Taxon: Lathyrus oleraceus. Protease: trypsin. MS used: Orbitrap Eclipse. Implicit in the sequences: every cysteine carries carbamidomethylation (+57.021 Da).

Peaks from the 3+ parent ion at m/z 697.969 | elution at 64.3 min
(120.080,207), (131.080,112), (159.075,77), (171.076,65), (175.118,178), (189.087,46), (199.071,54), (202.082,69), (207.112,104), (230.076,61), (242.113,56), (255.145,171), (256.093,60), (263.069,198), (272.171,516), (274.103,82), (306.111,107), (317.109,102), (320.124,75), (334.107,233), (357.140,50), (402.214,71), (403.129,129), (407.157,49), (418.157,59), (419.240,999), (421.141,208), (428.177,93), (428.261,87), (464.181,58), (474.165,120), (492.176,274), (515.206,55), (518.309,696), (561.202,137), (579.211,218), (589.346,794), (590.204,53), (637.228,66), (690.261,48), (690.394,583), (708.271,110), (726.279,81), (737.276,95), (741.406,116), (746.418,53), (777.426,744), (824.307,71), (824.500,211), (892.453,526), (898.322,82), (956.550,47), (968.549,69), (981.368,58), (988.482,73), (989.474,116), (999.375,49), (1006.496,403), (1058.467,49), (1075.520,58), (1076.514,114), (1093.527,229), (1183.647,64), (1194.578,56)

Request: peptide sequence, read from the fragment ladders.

The precursor sits at m/z 697.969 with charge 3+, so the neutral mass is 2090.885 Da.

y ions in order from the C-terminus, measured from water plus a proton (19.018):
y1 175.118: +156.100 = R
y2 272.171: +97.053 = P
y3 419.240: +147.069 = F
y4 518.309: +99.069 = V
y5 589.346: +71.037 = A
y6 690.394: +101.048 = T
y7 777.426: +87.032 = S
y8 892.453: +115.027 = D
y9 1006.496: +114.043 = N
y10 1093.527: +87.031 = S
y11 1194.578: +101.051 = T
Remainder from the last y ion to MH+: 897.31 = a stretch of undetermined residues

b series, N-terminal residue first, counted from a proton (1.007):
b2 159.075: +158.068 = tentatively A + S, or G + T, order unknown
b3 306.111: +147.036 = M(+15.99)
b4 421.141: +115.030 = D
b5 492.176: +71.035 = A
b6 579.211: +87.035 = S
b7 726.279: +147.068 = F
b9 898.322: +172.043 = tentatively D + G, order unknown
b10 999.375: +101.053 = T

These steps get as far as <158.068>M(ox)DASF<172.043>TSNDSTAVFPR, leaving the gaps open.

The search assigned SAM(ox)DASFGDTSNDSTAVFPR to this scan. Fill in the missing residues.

SA weighs 158.069, for the gap of 158.068.
GD weighs 172.048, for the gap of 172.043.
The whole peptide comes to 2090.885 Da, against 2090.885 measured.

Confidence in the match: 99%
Labelled peaks:
175.118	y1 +R
272.171	y2 +P
419.240	y3 +F
518.309	y4 +V
589.346	y5 +A
690.394	y6 +T
777.426	y7 +S
892.453	y8 +D
1006.496	y9 +N
1093.527	y10 +S
1194.578	y11 +T
159.075	b2 +SA
306.111	b3 +M(ox)
421.141	b4 +D
492.176	b5 +A
579.211	b6 +S
726.279	b7 +F
898.322	b9 +GD
999.375	b10 +T
255.145	y2-NH3
402.214	y3-NH3
988.482	y9-H2O
989.474	y9-NH3
1075.520	y10-H2O
242.113	b3-CH4SO
357.140	b4-CH4SO
403.129	b4-H2O
428.177	b5-CH4SO
474.165	b5-H2O
561.202	b6-H2O
708.271	b7-H2O
981.368	b10-H2O
131.080	a2
464.181	a5
171.076	TS-H2O internal
189.087	TS internal
202.082	SN internal
230.076	ND internal
256.093	DAS-H2O internal
263.069	M(ox)D internal
274.103	DAS internal
317.109	SND internal
320.124	FGD internal
334.107	AM(ox)D internal
407.157	SFGD internal
418.157	DTSN internal
120.080	Imm-F